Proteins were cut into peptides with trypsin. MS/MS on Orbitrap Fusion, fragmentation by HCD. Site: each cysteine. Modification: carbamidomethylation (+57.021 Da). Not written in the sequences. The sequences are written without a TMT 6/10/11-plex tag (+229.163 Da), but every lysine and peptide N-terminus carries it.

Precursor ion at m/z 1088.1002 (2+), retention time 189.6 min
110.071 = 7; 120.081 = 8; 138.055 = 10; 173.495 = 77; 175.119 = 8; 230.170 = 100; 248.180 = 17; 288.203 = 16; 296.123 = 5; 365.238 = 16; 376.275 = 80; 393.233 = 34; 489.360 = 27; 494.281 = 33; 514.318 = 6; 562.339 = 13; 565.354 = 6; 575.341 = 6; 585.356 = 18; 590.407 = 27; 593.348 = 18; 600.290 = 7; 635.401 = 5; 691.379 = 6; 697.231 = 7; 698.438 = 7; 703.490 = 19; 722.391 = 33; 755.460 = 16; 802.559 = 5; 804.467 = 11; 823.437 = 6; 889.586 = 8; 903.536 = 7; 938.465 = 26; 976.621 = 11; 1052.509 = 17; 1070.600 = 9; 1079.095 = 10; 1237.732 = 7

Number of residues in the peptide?
Residues: 15.

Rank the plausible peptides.
#1 YTVETDNFSSVLTIK (99%)

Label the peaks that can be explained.
120.08 = immonium F, 230.17 = whole tag, 365.24 = a1, 376.28 = y1, 393.23 = b1, 489.36 = y2, 494.28 = b2, 565.35 = a3, 575.34 = b3-H2O, 590.41 = y3, 593.35 = b3, 703.49 = y4, 722.39 = b4, 802.56 = y5, 823.44 = b5, 889.59 = y6, 938.47 = b6, 976.62 = y7, 1052.51 = b7, 1079.10 = p-H2O^2, 1237.73 = y9

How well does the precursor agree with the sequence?
That is an error of -0.8 ppm, since the calculated m/z is 1088.1011.

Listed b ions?
b1, b2, b3, b4, b5, b6 and b7.

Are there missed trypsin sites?
Zero missed sites.